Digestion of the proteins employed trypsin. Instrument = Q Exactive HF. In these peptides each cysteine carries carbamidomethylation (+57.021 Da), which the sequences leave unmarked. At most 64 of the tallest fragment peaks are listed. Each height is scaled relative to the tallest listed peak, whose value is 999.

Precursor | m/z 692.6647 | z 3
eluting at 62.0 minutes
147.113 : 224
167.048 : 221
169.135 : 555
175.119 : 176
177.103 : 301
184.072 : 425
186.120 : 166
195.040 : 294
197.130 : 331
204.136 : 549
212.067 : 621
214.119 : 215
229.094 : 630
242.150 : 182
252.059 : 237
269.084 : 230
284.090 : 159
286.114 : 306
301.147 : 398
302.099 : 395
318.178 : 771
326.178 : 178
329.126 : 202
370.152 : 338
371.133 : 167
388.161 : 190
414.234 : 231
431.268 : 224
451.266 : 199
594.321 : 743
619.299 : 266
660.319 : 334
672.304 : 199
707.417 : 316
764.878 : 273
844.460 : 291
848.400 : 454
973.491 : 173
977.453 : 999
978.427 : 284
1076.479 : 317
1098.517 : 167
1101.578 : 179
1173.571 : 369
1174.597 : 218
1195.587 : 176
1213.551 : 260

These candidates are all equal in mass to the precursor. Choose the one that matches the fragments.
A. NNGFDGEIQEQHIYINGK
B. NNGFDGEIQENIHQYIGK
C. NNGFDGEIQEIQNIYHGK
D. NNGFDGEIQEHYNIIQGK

A (NNGFDGEIQEQHIYINGK). In terms of matched b and y ions, the counts are 11 for A, 6 for B, 6 for C and 6 for D.

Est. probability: 0.99
Peak labels: {"y1": 147.113, "y2": 204.136, "y3": 318.178, "y4": 431.268, "y5": 594.321, "y6": 707.417, "y7": 844.460, "y9": 1101.578, "y13++": 764.878, "b2": 229.094, "b3": 286.114, "y3-NH3": 301.147, "y4-NH3": 414.234, "b2-NH3": 212.067, "b3-NH3": 269.084, "int(DGE-H2O)": 284.090, "int(DGE)": 302.099}